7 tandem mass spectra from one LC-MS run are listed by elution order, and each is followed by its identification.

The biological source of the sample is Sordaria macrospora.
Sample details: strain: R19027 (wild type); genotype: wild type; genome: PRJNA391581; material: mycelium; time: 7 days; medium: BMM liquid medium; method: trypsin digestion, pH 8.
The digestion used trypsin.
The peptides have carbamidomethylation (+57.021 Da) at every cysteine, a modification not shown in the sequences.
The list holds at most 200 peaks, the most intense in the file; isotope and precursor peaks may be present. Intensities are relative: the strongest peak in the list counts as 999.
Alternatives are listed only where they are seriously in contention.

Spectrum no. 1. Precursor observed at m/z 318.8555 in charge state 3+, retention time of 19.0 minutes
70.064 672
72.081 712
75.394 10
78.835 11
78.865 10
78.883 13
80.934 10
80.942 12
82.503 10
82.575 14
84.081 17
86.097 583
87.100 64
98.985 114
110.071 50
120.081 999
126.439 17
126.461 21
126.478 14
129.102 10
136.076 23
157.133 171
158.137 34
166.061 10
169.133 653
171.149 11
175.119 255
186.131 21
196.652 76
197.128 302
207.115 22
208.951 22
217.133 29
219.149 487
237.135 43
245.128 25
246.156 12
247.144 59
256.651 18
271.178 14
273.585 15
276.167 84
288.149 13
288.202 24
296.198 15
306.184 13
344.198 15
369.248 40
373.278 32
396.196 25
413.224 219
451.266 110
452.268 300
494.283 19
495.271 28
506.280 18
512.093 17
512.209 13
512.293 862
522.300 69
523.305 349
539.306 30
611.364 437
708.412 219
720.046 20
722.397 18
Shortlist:
- VFPVVHTR - 99%
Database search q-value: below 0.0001; Protein: Trafficking protein particle complex II-specific subunit 65 IgD3 domain-containing protein (SMACR_02794, A0A8S9A3P8); Protein positions: 255-262; Order taken from the database: V1-F2
Labelled peaks: 175.119 y1 +R, 276.167 y2 +T, 413.224 y3 +H, 207.115 y3++, 512.293 y4 +V, 256.651 y4++, 611.364 y5 +V, 306.184 y5++, 708.412 y6 +P, 247.144 b2 +VF, 344.198 b3 +P, 396.196 y3-NH3, 494.283 y4-H2O, 495.271 y4-NH3, 219.149 a2, 169.133 internal PV-CO, 197.128 internal PV, 217.133 internal FP-CO, 237.135 internal VH, 245.128 internal FP, 296.198 internal PVV, 70.064 Imm-P, 72.081 Imm-V, 110.071 Imm-H, 120.081 Imm-F

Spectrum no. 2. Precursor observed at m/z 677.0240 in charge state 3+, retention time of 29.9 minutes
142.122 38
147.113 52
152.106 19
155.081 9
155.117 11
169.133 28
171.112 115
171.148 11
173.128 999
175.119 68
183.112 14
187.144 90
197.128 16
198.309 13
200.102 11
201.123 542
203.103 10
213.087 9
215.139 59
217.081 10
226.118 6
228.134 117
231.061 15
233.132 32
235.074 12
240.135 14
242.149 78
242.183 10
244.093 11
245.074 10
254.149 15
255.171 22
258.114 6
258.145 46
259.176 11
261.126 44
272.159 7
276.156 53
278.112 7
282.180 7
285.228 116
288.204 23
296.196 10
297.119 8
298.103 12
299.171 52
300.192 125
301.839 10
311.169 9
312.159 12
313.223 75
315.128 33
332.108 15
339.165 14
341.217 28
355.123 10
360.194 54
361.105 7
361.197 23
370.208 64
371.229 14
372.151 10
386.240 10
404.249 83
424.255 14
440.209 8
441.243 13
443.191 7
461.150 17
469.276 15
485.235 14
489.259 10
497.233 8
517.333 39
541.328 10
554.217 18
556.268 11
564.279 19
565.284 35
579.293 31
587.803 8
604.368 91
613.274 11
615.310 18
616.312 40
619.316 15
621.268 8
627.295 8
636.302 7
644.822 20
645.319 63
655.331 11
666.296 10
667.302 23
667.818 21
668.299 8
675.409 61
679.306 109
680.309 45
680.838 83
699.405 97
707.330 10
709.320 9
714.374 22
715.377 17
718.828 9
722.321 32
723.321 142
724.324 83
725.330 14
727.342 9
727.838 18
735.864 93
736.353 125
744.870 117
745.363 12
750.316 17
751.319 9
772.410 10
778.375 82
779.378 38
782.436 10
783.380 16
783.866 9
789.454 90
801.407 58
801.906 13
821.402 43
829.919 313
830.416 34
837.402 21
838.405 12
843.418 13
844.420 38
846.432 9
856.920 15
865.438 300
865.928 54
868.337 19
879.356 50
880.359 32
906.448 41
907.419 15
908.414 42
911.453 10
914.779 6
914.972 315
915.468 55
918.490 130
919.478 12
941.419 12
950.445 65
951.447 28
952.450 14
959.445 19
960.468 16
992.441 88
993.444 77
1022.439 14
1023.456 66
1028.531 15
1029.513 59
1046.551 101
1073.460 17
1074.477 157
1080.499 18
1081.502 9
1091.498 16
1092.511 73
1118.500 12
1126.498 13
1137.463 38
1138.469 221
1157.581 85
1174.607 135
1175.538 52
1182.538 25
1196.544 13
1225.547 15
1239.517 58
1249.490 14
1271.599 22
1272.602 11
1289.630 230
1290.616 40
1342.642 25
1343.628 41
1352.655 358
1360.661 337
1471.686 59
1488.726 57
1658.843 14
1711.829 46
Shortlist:
- TVVAGLQADQQENASLKEK - 99%
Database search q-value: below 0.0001; Protein: EDE1 protein (SMACR_08160, A0A8S8ZCT8); Protein positions: 633-651; Order taken from the database: T1-V2
Labelled peaks: 147.113 y1 +K, 276.156 y2 +E, 404.249 y3 +K, 517.333 y4 +L, 604.368 y5 +S, 675.409 y6 +A, 789.454 y7 +N, 918.490 y8 +E, 1046.551 y9 +Q, 1174.607 y10 +Q, 587.803 y10++, 1289.630 y11 +D, 645.319 y11++, 1360.661 y12 +A, 680.838 y12++, 1488.726 y13 +Q, 744.870 y13++, 801.407 y14++ +L, 1658.843 y15 +G, 829.919 y15++, 865.438 y16++ +A, 914.972 y17++ +V, 201.123 b2 +TV, 300.192 b3 +V, 371.229 b4 +A, 541.328 b6 +GL, 258.145 y2-H2O, 386.240 y3-H2O, 1028.531 y9-H2O, 1029.513 y9-NH3, 1157.581 y10-NH3, 579.293 y10-NH3++, 1471.686 y13-NH3, 735.864 y13-H2O++, 736.353 y13-NH3++, 821.402 y15-NH3++, 856.920 y16-NH3++, 183.112 b2-H2O, 282.180 b3-H2O, 173.128 a2, 171.112 internal VA, 200.102 internal QA, 228.134 internal VAG, 242.149 internal LQ, 244.093 internal DQ, 254.149 internal ASL-H2O, 272.159 internal ASL, 299.171 internal GLQ, 315.128 internal QAD, 341.217 internal VAGL, 370.208 internal AGLQ, 372.151 internal DQQ, 443.191 internal QADQ, 801.906 y14++ isotope, 830.416 y15++ isotope, 915.468 y17++ isotope
Probably co-isolated: LTDDEVDEM(+15.99)IR, charge 2, m/z 676.31; its peaks: 175.119 y1, 215.139 b2, 288.204 y2, 564.279 y4, 679.306 y5, 778.375 y6, 907.419 y7, 1022.439 y8

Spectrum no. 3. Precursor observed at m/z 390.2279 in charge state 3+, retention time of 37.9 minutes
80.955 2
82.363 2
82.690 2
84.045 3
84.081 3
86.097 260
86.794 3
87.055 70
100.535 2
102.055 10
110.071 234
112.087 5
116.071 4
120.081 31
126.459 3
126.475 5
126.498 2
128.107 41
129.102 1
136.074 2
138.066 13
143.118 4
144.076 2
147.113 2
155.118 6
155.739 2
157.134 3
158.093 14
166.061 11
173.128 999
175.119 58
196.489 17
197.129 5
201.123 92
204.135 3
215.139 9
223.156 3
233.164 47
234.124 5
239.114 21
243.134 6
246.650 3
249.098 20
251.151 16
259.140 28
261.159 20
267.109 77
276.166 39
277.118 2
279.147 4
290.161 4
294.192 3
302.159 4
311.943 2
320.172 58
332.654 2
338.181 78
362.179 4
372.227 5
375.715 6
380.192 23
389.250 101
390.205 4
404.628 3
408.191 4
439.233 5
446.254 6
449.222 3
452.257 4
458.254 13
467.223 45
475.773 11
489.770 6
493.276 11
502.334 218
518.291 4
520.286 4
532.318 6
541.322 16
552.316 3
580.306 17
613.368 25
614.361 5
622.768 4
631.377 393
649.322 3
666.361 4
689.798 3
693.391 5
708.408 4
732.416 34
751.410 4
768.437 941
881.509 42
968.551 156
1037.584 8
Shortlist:
- SLSIHEIITR - 99%
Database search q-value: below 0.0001; Protein: SKI2 protein (SMACR_06856, A0A8S8ZM36); Protein positions: 1037-1046; Order taken from the database: S3-I4
Labelled peaks: 175.119 y1 +R, 276.166 y2 +T, 502.334 y4 +II, 631.377 y5 +E, 768.437 y6 +H, 968.551 y8 +SI, 541.322 y9++ +L, 201.123 b2 +SL, 158.093 y1-NH3, 259.140 y2-NH3, 372.227 y3-NH3, 613.368 y5-H2O, 751.410 y6-NH3, 375.715 y6-H2O++, 475.773 y8-H2O++, 532.318 y9-H2O++, 520.286 b5-H2O, 173.128 a2, 197.129 internal IT-H2O, 215.139 internal IT, 223.156 internal IH-CO, 239.114 internal HE-CO, 243.134 internal EI, 249.098 internal HE-H2O, 251.151 internal IH, 267.109 internal HE, 320.172 internal SIH-H2O, 338.181 internal SIH, 362.179 internal IHE-H2O, 380.192 internal IHE, 467.223 internal SIHE, 493.276 internal IHEI, 84.045 Imm-E-H2O, 86.097 Imm-L/I, 102.055 Imm-E, 110.071 Imm-H, 112.087 Imm-R-NH3

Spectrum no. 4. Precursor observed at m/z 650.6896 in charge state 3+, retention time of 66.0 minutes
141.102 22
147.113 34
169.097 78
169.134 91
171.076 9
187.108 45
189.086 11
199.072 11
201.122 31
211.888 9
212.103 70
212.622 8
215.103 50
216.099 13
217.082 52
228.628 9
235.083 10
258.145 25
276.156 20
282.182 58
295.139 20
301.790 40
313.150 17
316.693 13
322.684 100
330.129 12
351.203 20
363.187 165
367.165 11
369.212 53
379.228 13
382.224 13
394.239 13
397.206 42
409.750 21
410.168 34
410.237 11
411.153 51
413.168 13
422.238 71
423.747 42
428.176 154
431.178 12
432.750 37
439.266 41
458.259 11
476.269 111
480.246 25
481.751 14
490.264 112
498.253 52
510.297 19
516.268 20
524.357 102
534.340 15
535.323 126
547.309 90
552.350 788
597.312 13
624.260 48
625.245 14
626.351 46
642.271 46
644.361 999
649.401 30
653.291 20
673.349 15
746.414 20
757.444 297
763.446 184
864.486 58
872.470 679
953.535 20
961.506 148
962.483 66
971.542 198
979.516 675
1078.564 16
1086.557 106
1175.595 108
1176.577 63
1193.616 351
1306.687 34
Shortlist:
- (+42.01)-SSLKFVTSSLDVIAANAGK - 90%
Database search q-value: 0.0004; Protein: SEC7 domain-containing protein (SMACR_09048, A0A8S8ZE57); Protein positions: 2-20; Order taken from the database: S1-S2, L3-K4, F5-S9, L10-V12, I13-G18
Labelled peaks: 147.113 y1 +K, 644.361 y7, 322.684 y7++, 971.542 y10 +LDV, 217.082 b2 +(+42.01)-SS, 458.259 b4 +LK, 979.516 b9, 490.264 b9++, 1306.687 b12 +LDV, 187.108 y2-NH3, 258.145 y3-NH3, 953.535 y10-H2O, 199.072 b2-H2O, 961.506 b9-H2O, 962.483 b9-NH3, 481.751 b9-NH3++, 189.086 a2

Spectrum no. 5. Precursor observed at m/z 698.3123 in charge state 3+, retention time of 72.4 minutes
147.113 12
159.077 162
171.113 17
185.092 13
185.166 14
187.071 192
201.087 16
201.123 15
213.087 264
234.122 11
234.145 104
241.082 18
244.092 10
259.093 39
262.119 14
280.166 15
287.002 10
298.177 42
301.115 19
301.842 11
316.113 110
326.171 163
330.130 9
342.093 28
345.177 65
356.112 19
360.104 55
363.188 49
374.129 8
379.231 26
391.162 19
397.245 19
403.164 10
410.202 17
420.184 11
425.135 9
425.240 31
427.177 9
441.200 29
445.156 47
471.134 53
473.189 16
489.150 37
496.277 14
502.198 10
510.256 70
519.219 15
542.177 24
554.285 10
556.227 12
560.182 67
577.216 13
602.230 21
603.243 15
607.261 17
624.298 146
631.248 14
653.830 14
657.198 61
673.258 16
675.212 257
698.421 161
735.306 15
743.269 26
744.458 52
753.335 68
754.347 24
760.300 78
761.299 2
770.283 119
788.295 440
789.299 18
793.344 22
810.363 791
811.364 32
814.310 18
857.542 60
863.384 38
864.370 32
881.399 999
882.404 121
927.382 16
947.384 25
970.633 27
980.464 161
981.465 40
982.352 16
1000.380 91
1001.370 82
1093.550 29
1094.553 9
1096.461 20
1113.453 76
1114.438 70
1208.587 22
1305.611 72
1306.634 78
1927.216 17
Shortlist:
- DAEEDDIPDLVAGENFESK - 99%
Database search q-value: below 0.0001; Protein: Nascent polypeptide-associated complex subunit beta (SMACR_02877, A0A8S8ZTW5); Protein positions: 136-154; Order taken from the database: D1-A2
Labelled peaks: 147.113 y1 +K, 234.145 y2 +S, 363.188 y3 +E, 510.256 y4 +F, 624.298 y5 +N, 753.335 y6 +E, 810.363 y7 +G, 881.399 y8 +A, 441.200 y8++, 980.464 y9 +V, 1093.550 y10 +L, 1208.587 y11 +D, 187.071 b2 +DA, 316.113 b3 +E, 445.156 b4 +E, 560.182 b5 +D, 675.212 b6 +D, 788.295 b7 +I, 1000.380 b9 +PD, 1113.453 b10 +L, 345.177 y3-H2O, 793.344 y7-NH3, 863.384 y8-H2O, 864.370 y8-NH3, 542.177 b5-H2O, 657.198 b6-H2O, 770.283 b7-H2O, 982.352 b9-H2O, 159.077 a2, 760.300 a7, 171.113 internal VA, 185.092 internal PD-CO, 201.087 internal AE, 213.087 internal PD, 234.122 internal NF-CO, 241.082 internal EE-H2O, 244.092 internal EN, 259.093 internal EE, 262.119 internal NF, 301.115 internal GEN, 326.171 internal DIP, 330.130 internal AEE, 342.093 internal EDD-H2O, 360.104 internal EDD, 391.162 internal ENF, 425.240 internal PDLV, 473.189 internal EDDI, 496.277 internal PDLVA, 761.299 a7 isotope, 789.299 b7 isotope, 811.364 y7 isotope, 882.404 y8 isotope, 981.465 y9 isotope, 1094.553 y10 isotope

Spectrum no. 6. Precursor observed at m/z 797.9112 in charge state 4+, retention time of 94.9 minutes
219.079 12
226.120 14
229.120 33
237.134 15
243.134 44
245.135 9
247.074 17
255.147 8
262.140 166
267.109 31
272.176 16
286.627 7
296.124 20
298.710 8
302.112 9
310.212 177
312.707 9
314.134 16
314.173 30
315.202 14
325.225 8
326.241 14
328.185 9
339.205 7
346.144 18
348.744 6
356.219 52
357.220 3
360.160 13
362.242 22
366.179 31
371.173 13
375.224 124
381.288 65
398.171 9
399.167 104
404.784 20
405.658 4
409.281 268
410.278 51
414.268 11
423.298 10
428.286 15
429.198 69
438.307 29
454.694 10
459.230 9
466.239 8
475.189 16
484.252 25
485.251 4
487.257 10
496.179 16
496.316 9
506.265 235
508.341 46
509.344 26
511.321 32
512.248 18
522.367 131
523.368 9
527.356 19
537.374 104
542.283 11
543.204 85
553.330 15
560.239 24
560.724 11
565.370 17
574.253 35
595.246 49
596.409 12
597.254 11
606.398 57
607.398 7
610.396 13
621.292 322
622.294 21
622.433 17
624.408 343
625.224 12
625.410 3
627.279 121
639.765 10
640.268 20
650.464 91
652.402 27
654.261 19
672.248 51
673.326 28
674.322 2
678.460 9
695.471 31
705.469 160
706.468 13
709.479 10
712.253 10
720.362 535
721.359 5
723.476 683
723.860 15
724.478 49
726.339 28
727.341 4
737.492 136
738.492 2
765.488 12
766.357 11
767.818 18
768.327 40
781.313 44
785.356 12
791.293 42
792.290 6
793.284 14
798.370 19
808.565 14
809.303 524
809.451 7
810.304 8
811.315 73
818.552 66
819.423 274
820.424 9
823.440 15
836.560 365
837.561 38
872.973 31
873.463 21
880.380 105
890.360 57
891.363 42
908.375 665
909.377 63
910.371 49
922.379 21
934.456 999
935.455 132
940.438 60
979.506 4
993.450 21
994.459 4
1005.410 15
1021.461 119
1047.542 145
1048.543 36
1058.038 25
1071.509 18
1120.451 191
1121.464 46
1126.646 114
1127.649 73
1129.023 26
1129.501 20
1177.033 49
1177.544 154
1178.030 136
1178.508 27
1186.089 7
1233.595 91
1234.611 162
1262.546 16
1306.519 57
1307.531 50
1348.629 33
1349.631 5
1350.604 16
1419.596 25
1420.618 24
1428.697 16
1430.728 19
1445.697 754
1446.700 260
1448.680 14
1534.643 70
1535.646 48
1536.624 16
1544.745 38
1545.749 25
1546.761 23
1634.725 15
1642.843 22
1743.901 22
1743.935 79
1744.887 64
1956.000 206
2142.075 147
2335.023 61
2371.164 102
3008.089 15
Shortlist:
- VSKPVLVLPSENDEHVPDWIDVVDMLDK - 99%
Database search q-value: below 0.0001; Protein: DUF1749-domain-containing protein (SMACR_12611, A0A8S8ZPE4); Protein positions: 245-272; Order taken from the database: V1-K3, P4-V5, P9-H15, D27-K28
Labelled peaks: 262.140 y2 +DK, 375.224 y3 +L, 506.265 y4 +M, 621.292 y5 +D, 720.362 y6 +V, 819.423 y7 +V, 934.456 y8 +D, 1047.542 y9 +I, 1348.629 y11 +DW, 1445.697 y12 +P, 1544.745 y13 +V, 1177.033 y20++, 315.202 b3 +VSK, 511.321 b5 +PV, 624.408 b6 +L, 312.707 b6++, 723.476 b7 +V, 362.242 b7++, 836.560 b8 +L, 1743.935 b16, 1956.000 b18 +PD, 2142.075 b19 +W, 2335.023 y20-H2O, 606.398 b6-H2O, 705.469 b7-H2O, 818.552 b8-H2O, 410.278 b8-NH3++, 596.409 a6, 808.565 a8, 219.079 internal DM-CO, 229.120 internal ID, 237.134 internal HV, 247.074 internal DM, 267.109 internal EH, 296.124 internal PSE-H2O, 302.112 internal DW, 310.212 internal PVL, 314.134 internal PSE, 314.173 internal DVV, 325.225 internal KPV, 328.185 internal IDV, 346.144 internal VDM, 360.160 internal DML, 366.179 internal EHV, 399.167 internal PDW, 409.281 internal PVLV, 423.298 internal LVLP, 429.198 internal DVVD, 438.307 internal KPVL, 459.230 internal VDML, 475.189 internal DMLD, 496.179 internal NDEH, 512.248 internal PDWI, 522.367 internal PVLVL, 543.204 internal PSEND, 627.279 internal PDWID, 672.248 internal PSENDE, 523.368 internal PVLVL isotope, 607.398 b6-H2O isotope, 622.294 y5 isotope, 625.410 b6 isotope, 706.468 b7-H2O isotope, 721.359 y6 isotope, 724.478 b7 isotope, 820.424 y7 isotope, 837.561 b8 isotope, 935.455 y8 isotope, 1048.543 y9 isotope, 1349.631 y11 isotope, 1446.700 y12 isotope, 1545.749 y13 isotope, 1546.761 y13 2nd isotope

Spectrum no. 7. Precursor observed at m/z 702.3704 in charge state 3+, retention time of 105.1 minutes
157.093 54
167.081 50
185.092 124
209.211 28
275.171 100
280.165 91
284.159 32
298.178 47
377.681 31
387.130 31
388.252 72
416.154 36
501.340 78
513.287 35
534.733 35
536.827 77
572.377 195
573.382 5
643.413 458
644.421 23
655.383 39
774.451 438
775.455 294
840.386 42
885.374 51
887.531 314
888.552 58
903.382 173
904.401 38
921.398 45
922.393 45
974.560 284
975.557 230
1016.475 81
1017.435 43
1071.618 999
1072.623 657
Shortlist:
- STIEM(+15.99)GAGTGLPSLMAALLGAK - 90%
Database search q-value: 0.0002; Protein: Nicotinamide N-methyltransferase (SMACR_02565, A0A8S8ZHA8); Protein positions: 131-152; Order taken from the database: S1-G10, G20-K22
Labelled peaks: 275.171 y3 +GAK, 388.252 y4 +L, 501.340 y5 +L, 572.377 y6 +A, 643.413 y7 +A, 774.451 y8 +M, 887.531 y9 +L, 974.560 y10 +S, 1071.618 y11 +P, 921.398 b10, 284.159 b3-H2O, 903.382 b10-H2O, 1016.475 b11-H2O, 167.081 internal PS-H2O, 185.092 internal PS, 280.165 internal LPS-H2O, 298.178 internal LPS, 573.382 y6 isotope, 644.421 y7 isotope, 775.455 y8 isotope, 975.557 y10 isotope, 1072.623 y11 isotope